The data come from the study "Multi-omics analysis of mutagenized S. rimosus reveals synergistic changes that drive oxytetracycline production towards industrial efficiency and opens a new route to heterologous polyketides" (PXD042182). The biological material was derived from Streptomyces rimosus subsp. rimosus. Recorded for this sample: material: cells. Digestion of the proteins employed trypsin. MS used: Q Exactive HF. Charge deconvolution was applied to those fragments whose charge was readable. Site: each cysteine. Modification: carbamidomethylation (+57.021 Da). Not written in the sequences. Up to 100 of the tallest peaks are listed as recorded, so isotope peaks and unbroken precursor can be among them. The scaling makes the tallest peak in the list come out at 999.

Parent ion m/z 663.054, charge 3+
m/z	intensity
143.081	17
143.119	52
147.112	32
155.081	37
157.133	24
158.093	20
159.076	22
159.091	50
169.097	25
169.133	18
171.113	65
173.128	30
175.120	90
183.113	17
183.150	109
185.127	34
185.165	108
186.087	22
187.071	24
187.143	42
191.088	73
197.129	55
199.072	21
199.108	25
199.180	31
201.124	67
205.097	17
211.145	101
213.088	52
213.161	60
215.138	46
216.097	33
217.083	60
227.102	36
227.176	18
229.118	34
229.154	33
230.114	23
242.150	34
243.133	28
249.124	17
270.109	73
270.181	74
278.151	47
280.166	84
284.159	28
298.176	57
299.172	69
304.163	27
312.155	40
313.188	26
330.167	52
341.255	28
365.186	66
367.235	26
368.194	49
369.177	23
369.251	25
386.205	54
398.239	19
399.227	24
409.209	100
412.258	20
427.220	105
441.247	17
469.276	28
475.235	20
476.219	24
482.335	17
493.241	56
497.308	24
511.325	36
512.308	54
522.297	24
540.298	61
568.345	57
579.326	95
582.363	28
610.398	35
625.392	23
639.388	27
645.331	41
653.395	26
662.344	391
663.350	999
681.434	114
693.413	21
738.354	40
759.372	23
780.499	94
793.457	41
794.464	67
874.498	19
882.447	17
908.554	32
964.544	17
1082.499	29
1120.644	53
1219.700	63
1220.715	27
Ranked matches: {"LVGVLGAAVAGPDVPISELLP": 0.99}
Modified residues: none
Elemental formula: C92H155N21O27
Matched intensity: 17%
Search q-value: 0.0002
From protein: Tyrocidine synthase 3 (tycC3, A0ABY3YY77)
Fragment matches: 185.17 [a2]; 211.15 [y2-H2O]; 213.16 [b2]; 229.15 [y2]; 270.18 [b3]; 341.26 [a4]; 369.25 [b4]; 482.34 [b5]; 540.30 [y5-H2O]; 610.40 [b7]; 653.40 [y6-H2O]; 681.43 [b8]; 780.50 [b9]; 908.55 [b11]; 964.54 [y9-H2O]; 1120.64 [b13]; 1219.70 [b14]